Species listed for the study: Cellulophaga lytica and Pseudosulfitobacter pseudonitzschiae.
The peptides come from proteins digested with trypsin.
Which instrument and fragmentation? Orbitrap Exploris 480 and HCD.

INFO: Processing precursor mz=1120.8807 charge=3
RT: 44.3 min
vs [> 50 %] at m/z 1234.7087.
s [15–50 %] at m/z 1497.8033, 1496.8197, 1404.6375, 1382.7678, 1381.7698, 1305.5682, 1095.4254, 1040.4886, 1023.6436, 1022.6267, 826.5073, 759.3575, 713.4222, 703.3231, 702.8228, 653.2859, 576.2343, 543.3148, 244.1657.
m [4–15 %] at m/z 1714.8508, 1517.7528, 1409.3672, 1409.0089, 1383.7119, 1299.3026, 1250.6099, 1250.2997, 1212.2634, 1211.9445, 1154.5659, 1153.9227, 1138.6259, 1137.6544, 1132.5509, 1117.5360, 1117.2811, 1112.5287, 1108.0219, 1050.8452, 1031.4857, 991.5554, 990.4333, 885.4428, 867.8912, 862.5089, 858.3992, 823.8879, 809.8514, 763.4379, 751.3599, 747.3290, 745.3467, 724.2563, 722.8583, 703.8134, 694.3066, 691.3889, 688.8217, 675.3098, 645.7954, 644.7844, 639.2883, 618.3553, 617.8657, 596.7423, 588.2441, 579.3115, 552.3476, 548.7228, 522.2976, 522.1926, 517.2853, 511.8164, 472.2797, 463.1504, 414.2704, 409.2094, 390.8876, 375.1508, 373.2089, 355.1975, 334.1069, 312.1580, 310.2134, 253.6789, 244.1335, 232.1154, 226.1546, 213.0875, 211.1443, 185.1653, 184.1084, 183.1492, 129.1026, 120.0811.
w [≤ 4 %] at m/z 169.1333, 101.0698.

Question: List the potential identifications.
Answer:
1. TGDTM[+15.9949]SDEKNPIVLESMDFPDPVIGIAVEPK [almost certain, 99%]

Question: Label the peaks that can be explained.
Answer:
120.0811	Imm-F
129.1026	y1-H2O
183.1492	internal PI-CO
211.1443	internal PI
213.0875	internal PD
226.1546	y2-H2O
244.1657	y2
310.2134	internal PIV
312.1580	internal DPV
334.1069	internal SMD
355.1975	y3-H2O
373.2089	y3
375.1508	b4
409.2094	internal PDPV
463.1504	internal ESMD
472.2797	y4
511.8164	y10^2+
522.1926	b5
543.3148	y5
579.3115	internal PDPVIG
596.7423	b11^2+
617.8657	y12^2+
644.7844	b12-NH3^2+
653.2859	b12^2+
691.3889	y13^2+
694.3066	b13-NH3^2+
702.8228	b13^2+
703.3231	b13^2+ iso1
713.4222	y7
724.2563	b7
759.3575	b14^2+
823.8879	b15^2+
826.5073	y8
858.3992	b16-H2O^2+
990.4333	b18^2+
1022.6267	y10
1095.4254	b10
1137.6544	y11
1234.7087	y12
1305.5682	b12
1381.7698	y13
1382.7678	y13 iso1
1404.6375	b13
1496.8197	y14
1714.8508	y16

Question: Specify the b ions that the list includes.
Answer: b4, b5, b7, b10, b11, b12, b13, b14, b15 and b18.

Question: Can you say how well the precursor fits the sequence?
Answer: Using the theoretical m/z of 1120.8790, one obtains an error of +1.5 ppm.

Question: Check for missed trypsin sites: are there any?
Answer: n = 1; after K9.